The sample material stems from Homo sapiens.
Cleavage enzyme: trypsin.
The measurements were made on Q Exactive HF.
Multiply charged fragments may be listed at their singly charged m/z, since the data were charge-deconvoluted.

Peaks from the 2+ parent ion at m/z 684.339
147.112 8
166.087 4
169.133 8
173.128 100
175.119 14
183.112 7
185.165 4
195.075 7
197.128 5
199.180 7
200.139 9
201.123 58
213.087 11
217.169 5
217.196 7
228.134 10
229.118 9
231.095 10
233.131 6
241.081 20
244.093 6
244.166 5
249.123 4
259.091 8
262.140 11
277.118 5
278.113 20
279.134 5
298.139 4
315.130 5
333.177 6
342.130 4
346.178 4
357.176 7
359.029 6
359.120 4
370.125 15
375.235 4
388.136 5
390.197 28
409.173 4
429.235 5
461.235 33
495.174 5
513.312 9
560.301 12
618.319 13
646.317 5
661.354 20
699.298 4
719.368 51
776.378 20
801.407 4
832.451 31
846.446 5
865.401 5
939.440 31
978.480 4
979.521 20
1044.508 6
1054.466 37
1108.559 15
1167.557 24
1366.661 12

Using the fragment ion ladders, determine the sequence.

The precursor ion (m/z 684.339, charge 2+) has a neutral mass of 1366.663 Da.

Here is the y series, read from the C-terminus and starting from water plus a proton (19.018):
y1 147.112: +128.094 = K
y2 262.140: +115.028 = D
y3 333.177: +71.037 = A
y4 390.197: +57.020 = G
y5 461.235: +71.038 = A
y6 560.301: +99.066 = V
y7 661.354: +101.053 = T
y8 776.378: +115.024 = D
y9 939.440: +163.062 = Y
y10 1054.466: +115.026 = D
y11 1167.557: +113.091 = L/I
Remainder from the last y ion to MH+: 200.11 = a gap that may be L/I + S, or T + V (this step gives no order)

b series, N-terminal residue first, counted from a proton (1.007):
b2 201.123: +200.116 = a gap that may be L/I + S, or T + V (this step gives no order)
b4 429.235: +228.112 = a gap that may be D + L/I, or E + V, or M + P (this step gives no order)
b(n) 978.480: +549.245 = a gap (residues unknown)

From these steps alone: [gap 200.116]LDYDTVAGADK. L = Leu or Ile.

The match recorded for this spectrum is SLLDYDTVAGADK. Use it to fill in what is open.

SL weighs 200.116, for the gap of 200.116.
Total: 1366.662 Da calculated, 1366.663 Da from the precursor.

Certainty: 99%
Fragment ions:
147.11 y1
262.14 y2
333.18 y3
390.20 y4
461.24 y5
560.30 y6
661.35 y7
776.38 y8
939.44 y9
1054.47 y10
1167.56 y11
201.12 b2
429.24 b4
978.48 b9
183.11 b2-H2O
173.13 a2
228.13 internal-VAG
229.12 internal-LD
244.09 internal-GAD
315.13 internal-AGAD
495.17 internal-DYDT